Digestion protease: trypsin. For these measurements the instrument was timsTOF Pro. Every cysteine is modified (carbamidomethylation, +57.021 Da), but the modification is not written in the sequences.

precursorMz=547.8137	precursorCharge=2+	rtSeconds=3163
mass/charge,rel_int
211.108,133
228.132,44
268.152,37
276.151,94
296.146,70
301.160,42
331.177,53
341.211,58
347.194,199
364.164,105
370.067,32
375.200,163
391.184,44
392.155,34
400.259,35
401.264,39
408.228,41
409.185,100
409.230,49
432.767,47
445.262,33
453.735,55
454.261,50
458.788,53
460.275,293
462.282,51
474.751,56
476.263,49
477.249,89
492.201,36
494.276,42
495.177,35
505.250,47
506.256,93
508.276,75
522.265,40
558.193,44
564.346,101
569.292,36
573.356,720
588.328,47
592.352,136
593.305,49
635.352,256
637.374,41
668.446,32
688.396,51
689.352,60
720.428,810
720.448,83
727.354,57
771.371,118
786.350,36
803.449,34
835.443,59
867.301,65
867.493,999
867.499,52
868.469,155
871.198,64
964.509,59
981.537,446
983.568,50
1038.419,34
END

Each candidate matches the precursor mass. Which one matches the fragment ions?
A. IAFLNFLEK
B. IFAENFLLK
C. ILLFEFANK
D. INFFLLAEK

Answer: D
Totals of matched b and y ions: 2 for A, 2 for B, 2 for C and 11 for D.

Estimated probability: 99%
Assignments:
211.108  b_2-NH3
228.132  b_2
276.151  y_2
347.194  y_3
375.200  b_3
408.228  internal FFL
409.185  internal NFF
460.275  y_4
494.276  a_4
505.250  b_4-NH3
522.265  b_4
573.356  y_5
635.352  b_5
720.428  y_6
867.499  y_7
964.509  y_8-NH3
981.537  y_8